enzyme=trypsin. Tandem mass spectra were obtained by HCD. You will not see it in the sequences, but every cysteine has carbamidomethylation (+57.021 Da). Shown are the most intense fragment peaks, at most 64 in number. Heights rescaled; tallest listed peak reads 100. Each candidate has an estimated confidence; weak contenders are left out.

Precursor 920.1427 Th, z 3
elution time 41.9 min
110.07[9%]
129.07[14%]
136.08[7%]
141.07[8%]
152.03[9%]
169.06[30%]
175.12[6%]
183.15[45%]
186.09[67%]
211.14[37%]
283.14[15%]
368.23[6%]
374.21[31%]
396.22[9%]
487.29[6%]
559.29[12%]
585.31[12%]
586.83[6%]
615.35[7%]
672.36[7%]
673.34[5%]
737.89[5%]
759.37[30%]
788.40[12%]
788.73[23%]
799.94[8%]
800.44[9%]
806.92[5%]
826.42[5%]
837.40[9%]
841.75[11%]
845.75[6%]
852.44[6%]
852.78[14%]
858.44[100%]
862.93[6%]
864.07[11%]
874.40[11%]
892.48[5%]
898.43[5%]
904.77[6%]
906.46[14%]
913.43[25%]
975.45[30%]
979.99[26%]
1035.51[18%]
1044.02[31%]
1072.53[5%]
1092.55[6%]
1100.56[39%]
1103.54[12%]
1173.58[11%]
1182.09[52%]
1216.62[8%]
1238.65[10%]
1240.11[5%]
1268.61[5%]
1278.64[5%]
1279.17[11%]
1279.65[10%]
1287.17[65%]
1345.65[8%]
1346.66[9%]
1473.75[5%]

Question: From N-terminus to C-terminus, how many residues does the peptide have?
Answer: Number of residues: 24.

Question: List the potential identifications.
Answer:
1. GQPIYIQFSNHKELKTDSSPNQAR, probability 0.90

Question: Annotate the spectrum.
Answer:
y1 175.12
y3 374.21
y5 585.31
y7 759.37
y8 874.40
y9 975.45
y10 1103.54
y11 1216.62
y12 1345.65
y12++ 673.34
y13 1473.75
y15++ 862.93
y16++ 906.46
y17++ 979.99
y19++ 1100.56
y20++ 1182.09
y21++ 1238.65
y22++ 1287.17
y22+++ 858.44
b2 186.09
b3 283.14
b4 396.22
b5 559.29
b7 800.44
b15++ 892.48
b18++ 1044.02
y20-NH3++ 1173.58
y22-NH3++ 1278.64
b2-NH3 169.06
b11-NH3 1268.61
b18-NH3++ 1035.51
a4 368.23
int. PI-CO 183.15
int. PI 211.14
int. PIYI 487.29
int. PIYIQ 615.35
H immonium 110.07
Y immonium 136.08
y12 M+1 1346.66